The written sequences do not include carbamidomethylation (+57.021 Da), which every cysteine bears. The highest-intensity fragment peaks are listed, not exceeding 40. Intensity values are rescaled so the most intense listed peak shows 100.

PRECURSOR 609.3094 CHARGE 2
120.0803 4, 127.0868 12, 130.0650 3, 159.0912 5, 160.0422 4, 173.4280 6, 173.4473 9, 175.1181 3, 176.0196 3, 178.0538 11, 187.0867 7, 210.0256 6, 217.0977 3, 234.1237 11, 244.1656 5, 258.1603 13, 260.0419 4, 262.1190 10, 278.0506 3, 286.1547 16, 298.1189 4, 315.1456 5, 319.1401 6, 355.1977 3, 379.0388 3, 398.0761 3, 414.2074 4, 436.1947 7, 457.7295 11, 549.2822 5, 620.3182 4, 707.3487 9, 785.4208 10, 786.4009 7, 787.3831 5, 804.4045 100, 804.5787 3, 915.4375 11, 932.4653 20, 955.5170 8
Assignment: VWQPSALTCR 99%
Mods: only the fixed ones
Mass error: +1.6 ppm
Bond coverage: 7 of 9
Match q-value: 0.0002
Observed mass: 1216.604 Da
Order not shown by the fragments: V1-W2, T8-C9
Peak annotations: y1+ 175.1181; y3+ 436.1947; y4+ 549.2822; y5+ 620.3182; y6+ 707.3487; y7+ 804.4045; y8+ 932.4653; b2+ 286.1547; b3+ 414.2074; y7-H2O+ 786.4009; y7-NH3+ 787.3831; y8-NH3+ 915.4375; y8-H2O++ 457.7295; a2+ 258.1603; int(WQ) 315.1456; immonium W 159.0912

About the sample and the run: Sample organism: Mus musculus. Experimental condition: material: testis lysate; treatment: SLX/SLXL1 antibody immunoprecipitation. The digestion used trypsin. Ion dissociation was performed by HCD.